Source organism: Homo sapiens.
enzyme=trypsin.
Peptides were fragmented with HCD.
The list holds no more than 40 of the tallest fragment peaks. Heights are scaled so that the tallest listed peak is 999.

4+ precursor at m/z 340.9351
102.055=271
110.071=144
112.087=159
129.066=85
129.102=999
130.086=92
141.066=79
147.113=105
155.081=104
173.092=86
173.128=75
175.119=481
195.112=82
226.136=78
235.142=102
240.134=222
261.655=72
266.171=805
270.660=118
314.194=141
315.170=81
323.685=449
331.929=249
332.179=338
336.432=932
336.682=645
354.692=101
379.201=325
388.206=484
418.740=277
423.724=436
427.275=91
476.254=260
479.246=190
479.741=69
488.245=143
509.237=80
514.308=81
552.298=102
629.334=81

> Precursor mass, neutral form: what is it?
1359.711 Da. Working: subtract the proton mass 1.00728 from the m/z, then multiply by 4.

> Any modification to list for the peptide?
No, nothing to report.

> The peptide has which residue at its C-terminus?
Arginine (R)

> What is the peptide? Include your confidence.
EKKEAEDSLRR [99%]

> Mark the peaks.
102.055 (a1+); 112.087 (Imm-R-NH3); 175.119 (y1+); 240.134 (b2-H2O+); 266.171 (y4++); 314.194 (y2-NH3+); 315.170 (y5-NH3++); 323.685 (y5++); 336.432 (parent-H2O++++); 336.682 (parent-H2O++++ iso1); 379.201 (y6-H2O++); 388.206 (y6++); 423.724 (y7++); 427.275 (y3-NH3+); 488.245 (y8++); 514.308 (y4-NH3+); 552.298 (y9++); 629.334 (y5-NH3+)

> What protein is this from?
Asparagine--tRNA ligase, cytoplasmic (NARS1, O43776), residues 81 to 91.

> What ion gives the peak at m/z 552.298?
Peak at m/z 552.298, assigned y9++: the last 9 residues (KEAEDSLRR), charge 2+.

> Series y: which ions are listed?
y1, y4, y5, y6, y7, y8 and y9.

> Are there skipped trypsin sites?
Cleavage was missed after K2, K3 and R10, for a total of 3.